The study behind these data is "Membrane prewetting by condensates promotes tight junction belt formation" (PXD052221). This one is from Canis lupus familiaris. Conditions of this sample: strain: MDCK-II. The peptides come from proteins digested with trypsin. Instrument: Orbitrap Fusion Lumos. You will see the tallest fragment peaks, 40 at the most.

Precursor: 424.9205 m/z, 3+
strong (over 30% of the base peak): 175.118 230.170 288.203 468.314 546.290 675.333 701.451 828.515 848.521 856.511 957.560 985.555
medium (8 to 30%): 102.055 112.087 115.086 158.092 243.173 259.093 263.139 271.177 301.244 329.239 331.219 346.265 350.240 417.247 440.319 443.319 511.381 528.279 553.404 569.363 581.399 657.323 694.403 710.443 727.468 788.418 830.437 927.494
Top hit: (tmt)-VRIEEEIR
Probability correct: 0.99
Other candidates: nothing close
Elemental formula: C52[13C]4H98N15[15N]O17 | Calculated monoisotopic mass: 1271.7400 Da | Precursor mass error: -0.3 ppm | Backbone bonds with an ion: 7 of 7 | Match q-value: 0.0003 | Residues the ladder does not order: none
Fragment ions: imm E at 102.055; imm R-NH3 at 112.087; y(1)-NH3 at 158.092; y(1) at 175.118; cleaved tag at 230.170; b(2)++ at 243.173; internal EE at 259.093; y(2)-NH3 at 271.177; y(2) at 288.203; a(1) at 301.244; b(1) at 329.239; y(3) at 417.247; b(2)-NH3 at 468.314; y(4)-H2O at 528.279; y(4) at 546.290; b(3)-NH3 at 581.399; y(5)-H2O at 657.323; y(5) at 675.333; b(4)-NH3 at 710.443; b(4) at 727.468; y(6) at 788.418; a(5) at 828.515; b(5) at 856.511; y(7)-NH3 at 927.494; a(6) at 957.560; b(6) at 985.555